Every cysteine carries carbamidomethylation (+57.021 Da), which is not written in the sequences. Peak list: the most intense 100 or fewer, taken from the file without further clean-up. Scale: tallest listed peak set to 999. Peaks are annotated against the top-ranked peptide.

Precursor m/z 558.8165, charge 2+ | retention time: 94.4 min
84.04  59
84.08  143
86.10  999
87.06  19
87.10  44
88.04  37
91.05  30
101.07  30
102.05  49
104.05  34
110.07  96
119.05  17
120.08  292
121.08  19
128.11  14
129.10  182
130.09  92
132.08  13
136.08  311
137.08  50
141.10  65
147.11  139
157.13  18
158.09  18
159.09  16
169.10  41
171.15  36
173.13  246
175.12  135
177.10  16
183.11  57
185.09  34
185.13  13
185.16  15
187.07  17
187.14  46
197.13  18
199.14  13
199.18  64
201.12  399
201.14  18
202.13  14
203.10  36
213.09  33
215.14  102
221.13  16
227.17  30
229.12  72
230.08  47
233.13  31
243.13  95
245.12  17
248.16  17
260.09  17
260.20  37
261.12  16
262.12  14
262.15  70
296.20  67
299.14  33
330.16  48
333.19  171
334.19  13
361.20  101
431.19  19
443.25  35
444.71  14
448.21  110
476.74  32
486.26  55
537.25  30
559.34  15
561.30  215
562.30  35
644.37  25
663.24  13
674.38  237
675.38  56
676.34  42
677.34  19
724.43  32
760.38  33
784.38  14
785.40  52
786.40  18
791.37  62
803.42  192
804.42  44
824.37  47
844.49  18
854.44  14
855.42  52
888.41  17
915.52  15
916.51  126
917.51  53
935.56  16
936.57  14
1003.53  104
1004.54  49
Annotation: 86.10: immonium L/I; 201.12: b2; 173.13: a2; 674.38: y6; 561.30: y5; 803.42: y7; 333.19: y3; 175.12: y1; 916.51: y8; 448.21: y4; 1003.53: y9; 215.14: int. LE-CO; 243.13: int. LE; 229.12: int. ID; 262.15: y2; 296.20: b3-H2O; 199.18: int. II-CO; 84.04: immonium E-H2O; 183.11: b2-H2O; 675.38: y6 isotope; 917.51: y8 isotope; 1004.54: y9 isotope; 102.05: immonium E; 330.16: int. SLE; 804.42: y7 isotope; 87.10: immonium L/I isotope; 88.04: immonium D; 562.30: y5 isotope; 443.25: b4; 227.17: int. II; 431.19: y4-NH3; 158.09: y1-NH3; 245.12: y2-NH3; 187.07: int. DA; 202.13: b2 isotope; 334.19: y3 isotope
Candidates, best first:
  LSLEIIDASR 99%
Mods: none; Chemical formula: C48H85N13O17; Calculated monoisotopic mass: 1115.6186 Da; Mass error: -0.2 ppm; Share of listed intensity explained: 59%; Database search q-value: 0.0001; From protein: RP-S7 (MEDL_6582, A0A8S3QBM3); Location: 192-201; Protein's organism: Mytilus edulis; Stretches of unproven order: none

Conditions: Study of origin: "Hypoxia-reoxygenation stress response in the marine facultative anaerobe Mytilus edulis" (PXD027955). Sample species: Mytilus edulis. Sample details: material: digestive gland mitochondria; extract: phosphoprotein enrichment; treatment: hypoxia-reoxygenation (10 min anoxia, 15 min reoxygenation). The proteins were cleaved with trypsin. Note that the instrument was Q Exactive.